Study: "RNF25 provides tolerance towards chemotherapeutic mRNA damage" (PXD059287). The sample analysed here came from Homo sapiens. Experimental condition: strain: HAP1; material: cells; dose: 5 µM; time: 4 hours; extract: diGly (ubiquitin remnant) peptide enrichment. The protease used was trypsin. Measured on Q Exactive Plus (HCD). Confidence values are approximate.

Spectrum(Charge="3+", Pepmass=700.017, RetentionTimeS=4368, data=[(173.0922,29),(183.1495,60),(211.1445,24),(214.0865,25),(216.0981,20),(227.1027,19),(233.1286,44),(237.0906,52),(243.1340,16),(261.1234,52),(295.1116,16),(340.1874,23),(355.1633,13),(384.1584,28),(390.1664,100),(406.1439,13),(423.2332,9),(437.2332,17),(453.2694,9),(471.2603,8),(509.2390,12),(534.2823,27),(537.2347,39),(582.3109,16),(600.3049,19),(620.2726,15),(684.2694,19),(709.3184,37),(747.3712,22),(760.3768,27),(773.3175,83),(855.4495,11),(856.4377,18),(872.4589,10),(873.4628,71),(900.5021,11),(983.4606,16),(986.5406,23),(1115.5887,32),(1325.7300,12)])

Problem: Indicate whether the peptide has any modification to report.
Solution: Yes, this peptide carries a SILAC label on K4 and oxidation on M17.

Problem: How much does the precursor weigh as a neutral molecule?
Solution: 2097.029 Da, i.e. (m/z − 1.00728) × 3.

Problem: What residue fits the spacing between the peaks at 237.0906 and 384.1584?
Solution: The gap amounts to 147.0678; the matching residue is phenylalanine (F) at residue mass 147.0684.

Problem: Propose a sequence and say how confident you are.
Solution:
1. TNGK[Label:2H(4)]EPELLEPIPYEFM[Oxidation]A, high, 99%

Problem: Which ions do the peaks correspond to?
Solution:
- y2-CH4SO+, 173.0922
- b2+, 216.0981
- y2+, 237.0906
- int(PEL), 340.1874
- y3+, 384.1584
- int(PYE), 390.1664
- b8++, 437.2332
- int(PELL), 453.2694
- int(PIPY), 471.2603
- b5+, 534.2823
- int(PYEF), 537.2347
- int(PELLE), 582.3109
- int(PIPYE), 600.3049
- int(PYEFM[Oxidation]), 684.2694
- y6-CH4SO+, 709.3184
- int(PIPYEF), 747.3712
- b7+, 760.3768
- y6+, 773.3175
- b8-H2O+, 855.4495
- b8-NH3+, 856.4377
- b8+, 873.4628
- y8+, 983.4606
- b9+, 986.5406
- b10+, 1115.5887
- b12+, 1325.7300

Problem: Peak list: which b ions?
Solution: b2, b5, b7, b8, b9, b10 and b12.

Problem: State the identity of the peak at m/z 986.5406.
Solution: m/z 986.5406 represents b9+, namely the first 9 residues (TNGKEPELL), charge 1+.

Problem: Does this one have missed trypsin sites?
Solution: Missed cleavages: none.